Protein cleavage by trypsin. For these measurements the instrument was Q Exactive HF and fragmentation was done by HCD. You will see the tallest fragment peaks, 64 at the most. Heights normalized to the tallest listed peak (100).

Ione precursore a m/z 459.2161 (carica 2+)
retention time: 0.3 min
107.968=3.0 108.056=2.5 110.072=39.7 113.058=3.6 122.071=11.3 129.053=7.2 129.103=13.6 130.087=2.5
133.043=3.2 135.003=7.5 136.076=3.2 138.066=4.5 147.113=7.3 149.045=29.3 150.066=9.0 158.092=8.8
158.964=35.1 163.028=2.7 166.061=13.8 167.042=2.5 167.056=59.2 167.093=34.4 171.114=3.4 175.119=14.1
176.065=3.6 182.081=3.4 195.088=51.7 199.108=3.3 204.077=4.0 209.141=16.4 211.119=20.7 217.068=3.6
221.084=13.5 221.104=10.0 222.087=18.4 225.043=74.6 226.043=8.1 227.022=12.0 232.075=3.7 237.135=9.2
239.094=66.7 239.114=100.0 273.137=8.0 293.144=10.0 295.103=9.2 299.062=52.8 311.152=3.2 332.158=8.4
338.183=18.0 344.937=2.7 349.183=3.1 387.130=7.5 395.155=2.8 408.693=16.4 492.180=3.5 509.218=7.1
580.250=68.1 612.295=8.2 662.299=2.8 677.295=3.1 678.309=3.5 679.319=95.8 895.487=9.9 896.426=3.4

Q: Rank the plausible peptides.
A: THVAC(+57.02)SSR
How sure: 0.99
Other candidates: -

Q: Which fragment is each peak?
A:
immonium H	110.072
immonium C(cam)	133.043
y(1)-NH3	158.092
y(1)	175.119
a(2)	211.119
b(2)-H2O	221.104
b(2)	239.114
y(3)-NH3	332.158
b(3)	338.183
y(3)	349.183
y(7)++	408.693
y(4)	509.218
y(5)	580.250
y(6)-NH3	662.299
y(6)	679.319

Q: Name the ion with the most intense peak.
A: Assignment for m/z 239.114: b(2), i.e. the first 2 residues (TH), charge 1+.

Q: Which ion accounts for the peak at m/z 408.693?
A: You are looking at y(7)++ at m/z 408.693, which corresponds to the last 7 residues (HVACSSR), charge 2+.

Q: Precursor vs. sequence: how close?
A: By calculation the m/z is 459.2165, which means an error of -0.9 ppm.

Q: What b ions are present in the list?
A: b2 and b3.